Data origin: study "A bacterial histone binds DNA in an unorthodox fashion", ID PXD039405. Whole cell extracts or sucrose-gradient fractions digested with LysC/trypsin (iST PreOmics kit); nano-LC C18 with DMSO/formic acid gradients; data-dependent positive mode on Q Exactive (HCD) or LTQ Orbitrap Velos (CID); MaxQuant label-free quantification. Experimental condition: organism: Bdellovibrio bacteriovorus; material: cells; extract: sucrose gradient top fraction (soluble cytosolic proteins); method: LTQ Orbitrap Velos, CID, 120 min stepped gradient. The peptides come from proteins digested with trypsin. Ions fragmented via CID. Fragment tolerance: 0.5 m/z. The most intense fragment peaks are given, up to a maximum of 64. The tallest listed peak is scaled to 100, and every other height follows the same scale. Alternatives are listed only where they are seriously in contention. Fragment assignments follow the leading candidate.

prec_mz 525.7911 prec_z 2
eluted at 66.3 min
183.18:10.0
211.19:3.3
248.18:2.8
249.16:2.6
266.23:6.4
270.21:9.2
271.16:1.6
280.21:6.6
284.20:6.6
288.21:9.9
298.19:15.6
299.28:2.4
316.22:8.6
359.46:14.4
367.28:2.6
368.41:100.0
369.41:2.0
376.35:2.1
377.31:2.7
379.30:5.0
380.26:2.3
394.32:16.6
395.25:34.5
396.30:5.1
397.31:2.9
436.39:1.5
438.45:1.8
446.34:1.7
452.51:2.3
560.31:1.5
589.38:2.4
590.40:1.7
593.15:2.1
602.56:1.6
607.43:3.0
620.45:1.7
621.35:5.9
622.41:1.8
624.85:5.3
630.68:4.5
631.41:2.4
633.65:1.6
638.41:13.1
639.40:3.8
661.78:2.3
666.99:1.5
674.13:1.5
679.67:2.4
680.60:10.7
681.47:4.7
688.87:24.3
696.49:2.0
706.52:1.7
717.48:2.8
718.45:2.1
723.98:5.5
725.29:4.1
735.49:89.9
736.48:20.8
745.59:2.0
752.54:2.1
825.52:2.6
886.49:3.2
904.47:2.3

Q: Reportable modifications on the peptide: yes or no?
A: No modification to report.

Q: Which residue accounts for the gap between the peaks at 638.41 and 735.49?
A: A gap of 97.08 fits proline (P), residue mass 97.05.

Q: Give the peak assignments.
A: 284.20 y2, 638.41 y5, 735.49 y6, 368.41 y6++, 316.22 b2, 266.23 y2-H2O, 394.32 y3-H2O, 717.48 y6-H2O, 298.19 b2-H2O, 886.49 b7-H2O, 288.21 a2, 395.25 b3-H2O or y3-NH3, 736.48 y6 iso1

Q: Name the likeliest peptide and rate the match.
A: EWPIIQHK
Reliability: fairly high, 95%

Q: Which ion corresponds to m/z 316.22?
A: That peak, m/z 316.22, is b2: the first 2 residues (EW), charge 1+.

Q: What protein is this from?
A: Gamma-glutamylcyclotransferase (B9G79_12025, A0A1Z3N9T7, Bdellovibrio bacteriovorus), residues 97 to 104.

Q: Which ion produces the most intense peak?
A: Identity of m/z 368.41: y6++ - the last 6 residues (PIIQHK), charge 2+.

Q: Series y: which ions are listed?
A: y2, y5 and y6.